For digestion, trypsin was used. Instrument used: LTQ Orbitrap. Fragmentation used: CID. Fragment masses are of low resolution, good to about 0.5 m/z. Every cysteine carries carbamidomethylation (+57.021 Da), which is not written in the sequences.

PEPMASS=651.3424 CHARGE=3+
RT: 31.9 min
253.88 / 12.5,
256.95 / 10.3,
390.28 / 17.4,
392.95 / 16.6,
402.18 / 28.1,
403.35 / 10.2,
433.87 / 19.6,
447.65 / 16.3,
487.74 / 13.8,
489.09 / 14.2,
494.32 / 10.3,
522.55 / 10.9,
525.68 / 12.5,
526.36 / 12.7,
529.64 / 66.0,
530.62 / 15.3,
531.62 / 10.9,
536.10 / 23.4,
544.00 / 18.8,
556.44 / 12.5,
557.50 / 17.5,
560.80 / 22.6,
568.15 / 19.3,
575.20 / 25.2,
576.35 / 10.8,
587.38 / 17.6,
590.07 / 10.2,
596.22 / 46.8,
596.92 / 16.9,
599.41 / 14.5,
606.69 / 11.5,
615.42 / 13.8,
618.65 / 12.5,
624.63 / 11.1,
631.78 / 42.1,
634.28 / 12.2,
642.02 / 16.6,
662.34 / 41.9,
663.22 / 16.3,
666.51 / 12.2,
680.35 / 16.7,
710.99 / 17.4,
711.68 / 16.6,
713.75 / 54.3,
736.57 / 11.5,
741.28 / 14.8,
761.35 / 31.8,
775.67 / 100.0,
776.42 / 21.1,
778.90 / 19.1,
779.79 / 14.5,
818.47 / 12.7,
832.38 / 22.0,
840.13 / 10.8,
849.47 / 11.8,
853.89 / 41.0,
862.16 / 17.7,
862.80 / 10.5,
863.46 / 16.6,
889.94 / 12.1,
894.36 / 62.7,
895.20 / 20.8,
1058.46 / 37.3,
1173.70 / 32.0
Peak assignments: y4 (402.18), y6 +ME (662.34), y7 +V (761.35), y8 +A (832.38), y10 +PE (1058.46), y10^2 (529.64), y11 +D (1173.70), y14^2 +PGV (713.75), b4 (526.36), b6 +PG (680.35), b7^2 +V (390.28), b8 +D (894.36), b8^2 (447.65), b10^2 +PE (560.80), b11^2 +A (596.22), b14^2 +VME (775.67), b16^2 +GV (853.89), b17^2 +A (889.94), y11^2 or b11-18^2 (587.38), y4+i (403.35), y6+i (663.22), b8+i (895.20)
Proposed peptide: LRQQPGVDPEAVMEGVAR
Conf.: confident, 99%
Molecular formula: C82H138N26O27S; Matched intensity: 53%; Order not shown by the fragments: L1-Q4, P5-G6, P9-E10, M13-E14, G15-V16